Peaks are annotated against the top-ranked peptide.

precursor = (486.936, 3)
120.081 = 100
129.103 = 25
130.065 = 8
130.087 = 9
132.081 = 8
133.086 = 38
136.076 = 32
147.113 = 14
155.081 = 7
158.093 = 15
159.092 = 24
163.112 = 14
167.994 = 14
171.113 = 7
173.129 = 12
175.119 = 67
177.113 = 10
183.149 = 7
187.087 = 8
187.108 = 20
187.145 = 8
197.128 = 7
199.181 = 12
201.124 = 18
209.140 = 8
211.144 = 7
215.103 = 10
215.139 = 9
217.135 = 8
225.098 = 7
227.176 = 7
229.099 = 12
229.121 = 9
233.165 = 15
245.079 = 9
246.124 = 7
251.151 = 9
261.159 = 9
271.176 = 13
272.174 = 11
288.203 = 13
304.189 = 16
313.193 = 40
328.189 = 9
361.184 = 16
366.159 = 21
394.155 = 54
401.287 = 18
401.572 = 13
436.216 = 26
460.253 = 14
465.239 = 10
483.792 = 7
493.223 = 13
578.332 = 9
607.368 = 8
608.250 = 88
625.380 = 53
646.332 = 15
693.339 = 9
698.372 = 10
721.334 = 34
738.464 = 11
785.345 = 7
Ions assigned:
mz,ion
158.093,y1-NH3
173.129,SI-CO internal
175.119,y1
187.108,VD-CO internal
199.181,LL-CO internal
201.124,SI internal
215.103,VD internal
225.098,HS internal
227.176,LL internal
229.099,a2
229.121,DL internal
251.151,LH internal
271.176,y2-NH3
288.203,y2
304.189,y5-H2O++
313.193,y5++
328.189,VDL internal
366.159,a3
394.155,b3
401.287,y3
401.572,y10+++
483.792,y8++
493.223,b4
607.368,y5-H2O
608.250,b5
625.380,y5
693.339,a6
721.334,b6
738.464,y6
ID: C(+39.99)LHVDLLHSILR (70%)

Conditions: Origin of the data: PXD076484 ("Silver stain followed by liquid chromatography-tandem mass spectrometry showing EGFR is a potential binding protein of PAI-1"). Sample origin: Homo sapiens. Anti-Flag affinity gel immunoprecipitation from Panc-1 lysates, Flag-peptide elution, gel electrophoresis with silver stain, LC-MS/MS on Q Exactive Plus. Sample conditions: strain: Panc-1; material: pancreatic ductal adenocarcinoma cells; treatment: pull-down with bait Flag-PAI-1; extract: anti-Flag immunoprecipitate. Digested with trypsin. The fragmentation method was HCD, and the measurements were made on Q Exactive Plus.